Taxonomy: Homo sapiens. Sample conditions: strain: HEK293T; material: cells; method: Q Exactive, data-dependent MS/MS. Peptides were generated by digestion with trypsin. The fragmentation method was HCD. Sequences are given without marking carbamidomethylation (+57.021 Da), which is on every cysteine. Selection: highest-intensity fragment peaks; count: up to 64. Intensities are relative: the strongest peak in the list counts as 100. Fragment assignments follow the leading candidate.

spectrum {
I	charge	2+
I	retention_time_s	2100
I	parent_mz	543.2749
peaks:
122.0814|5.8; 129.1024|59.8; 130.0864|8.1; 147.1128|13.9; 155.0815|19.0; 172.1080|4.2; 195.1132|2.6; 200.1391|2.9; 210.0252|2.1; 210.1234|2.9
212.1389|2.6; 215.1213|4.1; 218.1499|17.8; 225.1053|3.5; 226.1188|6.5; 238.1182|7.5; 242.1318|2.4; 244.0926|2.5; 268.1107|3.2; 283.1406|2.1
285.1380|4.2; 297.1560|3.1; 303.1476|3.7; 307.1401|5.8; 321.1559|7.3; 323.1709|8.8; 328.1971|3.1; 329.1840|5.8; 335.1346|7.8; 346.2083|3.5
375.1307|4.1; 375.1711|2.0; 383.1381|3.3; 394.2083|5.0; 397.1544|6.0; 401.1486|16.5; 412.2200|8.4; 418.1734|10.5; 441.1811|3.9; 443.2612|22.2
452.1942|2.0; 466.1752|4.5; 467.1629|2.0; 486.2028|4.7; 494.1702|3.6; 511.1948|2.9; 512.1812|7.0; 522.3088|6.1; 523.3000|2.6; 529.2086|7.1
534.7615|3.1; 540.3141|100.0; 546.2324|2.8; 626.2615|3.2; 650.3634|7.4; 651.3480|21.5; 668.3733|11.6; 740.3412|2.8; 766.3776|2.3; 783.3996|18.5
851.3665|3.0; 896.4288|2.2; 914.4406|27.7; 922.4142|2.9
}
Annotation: y1-18 at 129.10; y1-17 at 130.09; y1 at 147.11; b1 at 172.11; PP internal at 195.11; y2-18 at 200.14; y2 at 218.15; QP internal at 226.12; DQ internal at 244.09; b2-18 at 285.14; PQA internal at 297.16; b2 at 303.15; QPP internal at 323.17; y3-18 at 328.20; y3-17 at 329.18; y3 at 346.21; MDQ internal at 375.13; PPQA internal at 394.21; b3-17 at 401.15; b3 at 418.17; y4 at 443.26; b4-17 at 529.21; parent-17^2 at 534.76; y5 at 540.31; b4 at 546.23; b5-17 at 626.26; y6-17 at 651.35; y6 at 668.37; b6 at 740.34; y7-17 at 766.38; y7 at 783.40; b7-17 at 851.37; y8-18 at 896.43; y8 at 914.44; b8-17 at 922.41
Match: (+43.01)-KMDQPPQAK
Assignment confidence: 99%
Runners-up: none in contention
PTMs: carbamylation on the N-terminus
Elemental formula: C45H76N14O15S
Calculated monoisotopic mass: 1084.5335 Da
Error: +1.6 ppm
From protein: Heat shock 70 kDa protein 4 (HSPA4, P34932)
Taxon: Homo sapiens
Observed mass: 1084.535 Da